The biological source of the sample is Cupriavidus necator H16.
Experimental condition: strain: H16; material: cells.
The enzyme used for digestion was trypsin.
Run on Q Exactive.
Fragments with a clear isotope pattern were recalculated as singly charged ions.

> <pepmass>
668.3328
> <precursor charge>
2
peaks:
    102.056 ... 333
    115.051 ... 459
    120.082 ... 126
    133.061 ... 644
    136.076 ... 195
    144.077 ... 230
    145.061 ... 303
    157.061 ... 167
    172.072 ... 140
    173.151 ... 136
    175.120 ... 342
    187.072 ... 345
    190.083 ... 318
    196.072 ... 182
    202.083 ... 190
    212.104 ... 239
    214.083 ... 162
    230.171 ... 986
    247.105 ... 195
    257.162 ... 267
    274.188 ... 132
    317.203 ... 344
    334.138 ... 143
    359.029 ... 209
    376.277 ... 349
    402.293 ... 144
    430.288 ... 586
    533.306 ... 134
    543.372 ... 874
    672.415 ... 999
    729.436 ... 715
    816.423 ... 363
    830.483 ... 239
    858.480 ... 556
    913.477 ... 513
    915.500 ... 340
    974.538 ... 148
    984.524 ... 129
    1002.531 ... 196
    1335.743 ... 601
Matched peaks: y2+ 133.061, y3+ 190.083, y4+ 247.105, y5+ 334.138, b1+ 317.203, b2+ 430.288, b3+ 543.372, b4+ 672.415, b5+ 729.436, b6+ 858.480, b7+ 915.500, b8+ 1002.531, y2-H2O+ 115.051, y3-H2O+ 172.072, b8-H2O+ 984.524, a2+ 402.293, a6+ 830.483, a8+ 974.538, internal GS 145.061, internal EG 187.072, internal SGG 202.083, E immonium 102.056, intact tag 230.171
ID: (+229.16)-SLLEGEGSSGGGG
Certainty: 99%
Chemical formula: C51[13C]4H91N14[15N]O23
Theoretical neutral mass: 1334.6517 Da
Matched intensity: 68%
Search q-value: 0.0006
Protein: Keratin, type I cytoskeletal 10 (KRT10, P13645)
Protein positions: 451-463
Species: Homo sapiens
Neutral mass: 1334.651 Da
Peptide ends: one end was not made by the enzyme
Order taken from the database: none